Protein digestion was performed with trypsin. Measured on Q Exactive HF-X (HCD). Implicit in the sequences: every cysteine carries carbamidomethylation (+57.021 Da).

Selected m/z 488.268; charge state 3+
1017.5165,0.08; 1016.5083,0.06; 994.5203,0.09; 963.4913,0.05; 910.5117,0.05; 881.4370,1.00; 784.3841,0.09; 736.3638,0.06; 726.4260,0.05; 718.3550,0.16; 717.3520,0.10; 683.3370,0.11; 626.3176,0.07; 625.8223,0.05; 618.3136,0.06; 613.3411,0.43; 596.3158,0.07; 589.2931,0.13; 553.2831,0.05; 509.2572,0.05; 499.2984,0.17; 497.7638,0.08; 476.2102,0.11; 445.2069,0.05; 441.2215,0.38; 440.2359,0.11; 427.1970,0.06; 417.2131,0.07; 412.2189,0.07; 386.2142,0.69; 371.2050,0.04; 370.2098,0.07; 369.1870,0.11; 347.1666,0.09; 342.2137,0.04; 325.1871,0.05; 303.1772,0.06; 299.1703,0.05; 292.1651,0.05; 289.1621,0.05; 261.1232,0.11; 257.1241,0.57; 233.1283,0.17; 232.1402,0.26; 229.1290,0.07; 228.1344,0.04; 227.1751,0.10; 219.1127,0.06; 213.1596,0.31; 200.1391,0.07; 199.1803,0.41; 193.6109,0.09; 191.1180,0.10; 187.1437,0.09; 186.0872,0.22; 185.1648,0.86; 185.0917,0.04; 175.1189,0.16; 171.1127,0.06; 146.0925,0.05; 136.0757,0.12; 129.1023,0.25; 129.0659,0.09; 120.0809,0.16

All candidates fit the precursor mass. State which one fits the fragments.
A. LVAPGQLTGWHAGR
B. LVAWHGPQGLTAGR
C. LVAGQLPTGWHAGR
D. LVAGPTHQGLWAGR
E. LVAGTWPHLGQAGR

Answer: C
The number of matched b and y ions is 9 for A, 5 for B, 13 for C, 5 for D and 5 for E.

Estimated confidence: almost certain
Fragment annotation: y1 at 175.1189, a2 at 185.1648, b2 at 213.1596, VAG internal at 228.1344, y2 at 232.1402, AGQ internal at 257.1241, GQL internal at 299.1703, y3 at 303.1772, AGQL internal at 370.2098, y4 at 440.2359, y8++ at 441.2215, y9++ at 497.7638, y10-NH3++ at 553.2831, y12++ at 625.8223, y5 at 626.3176, y6 at 683.3370, y7 at 784.3841, y8 at 881.4370, y9 at 994.5203